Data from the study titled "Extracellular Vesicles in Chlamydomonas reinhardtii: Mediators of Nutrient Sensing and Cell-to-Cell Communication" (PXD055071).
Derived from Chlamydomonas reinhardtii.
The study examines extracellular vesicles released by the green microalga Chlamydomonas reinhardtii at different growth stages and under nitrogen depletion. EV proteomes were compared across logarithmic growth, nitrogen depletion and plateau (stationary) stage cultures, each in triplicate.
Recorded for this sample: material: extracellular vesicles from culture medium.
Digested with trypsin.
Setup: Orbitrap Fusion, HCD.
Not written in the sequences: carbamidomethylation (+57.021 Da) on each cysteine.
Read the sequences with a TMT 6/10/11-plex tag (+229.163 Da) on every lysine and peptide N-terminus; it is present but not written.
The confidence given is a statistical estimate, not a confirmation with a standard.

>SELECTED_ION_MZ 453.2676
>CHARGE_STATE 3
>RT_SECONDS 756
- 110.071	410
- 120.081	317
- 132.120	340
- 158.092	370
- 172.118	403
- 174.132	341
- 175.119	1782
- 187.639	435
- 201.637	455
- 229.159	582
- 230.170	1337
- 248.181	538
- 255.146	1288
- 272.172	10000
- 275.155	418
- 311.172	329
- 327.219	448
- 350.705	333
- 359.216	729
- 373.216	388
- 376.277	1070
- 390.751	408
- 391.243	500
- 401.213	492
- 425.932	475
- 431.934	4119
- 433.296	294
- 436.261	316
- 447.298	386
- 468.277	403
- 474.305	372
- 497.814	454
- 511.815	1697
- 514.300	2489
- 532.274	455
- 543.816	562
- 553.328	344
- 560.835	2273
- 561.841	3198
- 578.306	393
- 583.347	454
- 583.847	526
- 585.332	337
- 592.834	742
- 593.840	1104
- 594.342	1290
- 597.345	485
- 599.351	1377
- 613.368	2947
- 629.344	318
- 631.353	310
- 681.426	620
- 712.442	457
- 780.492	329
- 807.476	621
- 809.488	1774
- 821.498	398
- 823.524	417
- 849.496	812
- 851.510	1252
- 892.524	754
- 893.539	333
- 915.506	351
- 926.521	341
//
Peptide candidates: {"RM[+31.9898]PVVIEPR": "90%"}
Modified residues: dioxidation on M2
Monoisotopic mass: 1356.7750 Da
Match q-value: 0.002
Order not shown by the fragments: R1-M2
Peak labels:
ion	m/z
y2+	272.172
y5+	613.368
y4+	514.300
y1+	175.119
y7+	809.488
cleaved tag	230.170
y2-NH3+	255.146
b7++	543.816
y3+	401.213
y6+	712.442
b2-NH3+	532.274
b2++	275.155
b4++	373.216
y1-NH3+	158.092